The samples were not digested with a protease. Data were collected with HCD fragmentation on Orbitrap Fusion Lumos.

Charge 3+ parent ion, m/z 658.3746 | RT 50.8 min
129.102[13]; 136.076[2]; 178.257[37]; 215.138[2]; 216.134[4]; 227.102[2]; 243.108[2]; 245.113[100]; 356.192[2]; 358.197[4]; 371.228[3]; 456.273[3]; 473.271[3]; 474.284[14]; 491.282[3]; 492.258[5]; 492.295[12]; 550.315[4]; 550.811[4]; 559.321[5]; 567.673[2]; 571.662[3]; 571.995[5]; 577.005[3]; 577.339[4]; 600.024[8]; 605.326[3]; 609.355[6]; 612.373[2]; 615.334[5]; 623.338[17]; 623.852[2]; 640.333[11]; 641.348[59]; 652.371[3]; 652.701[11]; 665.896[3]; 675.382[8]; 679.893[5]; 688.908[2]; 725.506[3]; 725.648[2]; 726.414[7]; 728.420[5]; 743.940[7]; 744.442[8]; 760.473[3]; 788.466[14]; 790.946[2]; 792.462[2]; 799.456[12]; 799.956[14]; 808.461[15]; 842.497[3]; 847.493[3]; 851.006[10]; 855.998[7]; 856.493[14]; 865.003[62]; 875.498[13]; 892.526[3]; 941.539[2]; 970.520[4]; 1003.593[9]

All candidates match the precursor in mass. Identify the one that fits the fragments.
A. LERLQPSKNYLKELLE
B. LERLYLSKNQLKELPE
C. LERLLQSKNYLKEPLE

B: LERLYLSKNQLKELPE. How many b and y ions does each candidate match? 2 for A, 14 for B and 6 for C.

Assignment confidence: secure
Peak annotations: {"y2": 245.113, "y3": 358.197, "y5": 615.334, "y6": 728.420, "y8": 970.520, "b5": 675.382, "b6": 788.466, "b7": 875.498, "b8": 1003.593, "b9^2": 559.321, "b11^2": 679.893, "b12^2": 743.940, "b13^2": 808.461, "b14^2": 865.003, "y2-H2O": 227.102, "b9-H2O^2": 550.315, "b9-NH3^2": 550.811, "b13-H2O^2": 799.456, "b13-NH3^2": 799.956, "b14-H2O^2": 855.998, "a2": 215.138, "a6": 760.473, "p-H2O^3": 652.371, "p-NH3^3": 652.701, "internal SK": 216.134, "internal NQ": 243.108, "internal NQL": 356.192, "internal LKE": 371.228, "immonium Y": 136.076, "b12^2+i": 744.442}